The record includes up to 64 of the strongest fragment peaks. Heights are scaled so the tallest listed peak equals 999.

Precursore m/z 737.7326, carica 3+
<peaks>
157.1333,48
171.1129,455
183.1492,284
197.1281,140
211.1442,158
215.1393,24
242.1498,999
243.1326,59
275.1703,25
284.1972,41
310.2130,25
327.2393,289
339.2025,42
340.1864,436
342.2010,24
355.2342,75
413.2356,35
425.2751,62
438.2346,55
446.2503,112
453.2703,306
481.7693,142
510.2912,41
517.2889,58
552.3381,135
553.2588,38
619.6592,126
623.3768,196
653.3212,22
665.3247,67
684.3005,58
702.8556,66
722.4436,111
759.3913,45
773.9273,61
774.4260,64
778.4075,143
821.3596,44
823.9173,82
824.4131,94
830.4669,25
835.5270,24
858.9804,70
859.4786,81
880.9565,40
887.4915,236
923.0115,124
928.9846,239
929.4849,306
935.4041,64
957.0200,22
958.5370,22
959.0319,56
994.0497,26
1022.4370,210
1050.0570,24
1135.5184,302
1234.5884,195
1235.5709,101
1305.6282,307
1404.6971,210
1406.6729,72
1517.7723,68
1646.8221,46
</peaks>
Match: IGALPIEIVAVISNHMDYQK (99%)
PTMs: none; Precursor error: -0.4 ppm; Share of listed intensity explained: 76%; Bond coverage: 16 of 19; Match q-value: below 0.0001; Organism: Paracoccus denitrificans
Ions assigned:
171.11 b2
183.15 internal LP-CO
211.14 internal LP
215.14 internal IE-CO
242.15 b3
243.13 internal IE
275.17 y2
284.20 internal IVA
327.24 a4
339.20 internal GALP
340.19 internal PIE
342.20 internal EIV
355.23 b4
438.23 y3
453.27 internal LPIE
552.34 internal PIEIV
553.26 y4
623.38 internal PIEIVA
653.32 y11++
684.30 y5
702.86 y12++
759.39 y13++
821.36 y6
823.92 y14++
824.41 y14++ isotope
887.49 b17++
928.98 y16++
929.48 y16++ isotope
935.40 y7
1022.44 y8
1135.52 y9
1234.59 y10
1305.63 y11
1404.70 y12
1517.77 y13
1646.82 y14

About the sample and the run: The sample originates from Paracoccus denitrificans SD1. Sample conditions: material: cells. The proteins were cleaved with trypsin. Run on Orbitrap Exploris 480, fragmented with HCD.